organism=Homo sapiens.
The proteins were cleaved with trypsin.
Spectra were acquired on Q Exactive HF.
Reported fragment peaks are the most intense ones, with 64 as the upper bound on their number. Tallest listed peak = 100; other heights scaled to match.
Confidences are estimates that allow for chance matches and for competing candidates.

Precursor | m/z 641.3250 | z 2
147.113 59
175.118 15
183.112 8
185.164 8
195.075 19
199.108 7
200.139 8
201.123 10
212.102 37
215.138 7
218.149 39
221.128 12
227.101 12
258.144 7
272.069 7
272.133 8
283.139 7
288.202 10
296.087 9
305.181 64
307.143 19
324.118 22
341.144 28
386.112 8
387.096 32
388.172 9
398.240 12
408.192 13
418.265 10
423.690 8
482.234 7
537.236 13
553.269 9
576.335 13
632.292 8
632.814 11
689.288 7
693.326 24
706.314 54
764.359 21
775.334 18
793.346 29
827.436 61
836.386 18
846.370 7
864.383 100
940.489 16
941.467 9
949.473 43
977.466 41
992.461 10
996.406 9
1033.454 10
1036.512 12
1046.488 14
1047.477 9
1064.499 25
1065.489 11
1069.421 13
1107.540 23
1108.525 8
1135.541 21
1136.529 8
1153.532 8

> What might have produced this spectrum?
RDAFTDSAISAK, probability 99%

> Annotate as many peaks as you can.
b(8) = 864.383 | y(3) = 305.181 | y(1) = 147.113 | b(6) = 706.314 | a(9) = 949.473 | b(9) = 977.466 | y(2) = 218.149 | b(7) = 793.346 | b(10) = 1064.499 | a(11) = 1107.540 | b(11) = 1135.541 | a(8) = 836.386 | b(7)-18 = 775.334 | b(10)-18 = 1046.488 | y(6) = 576.335 | precursor-17^2 = 632.814 | y(2)-17 = 201.123 | y(4) = 418.265 | b(7)-18^2 = 388.172 | b(10)-17 = 1047.477 | y(2)-18 = 200.139 | b(2) = 272.133 | b(8)-18^2 = 423.690 | b(6)-17 = 689.288 | b(8)-18 = 846.370

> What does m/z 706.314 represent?
The ion at m/z 706.314 is b(6), corresponding to the first 6 residues (RDAFTD), charge 1+.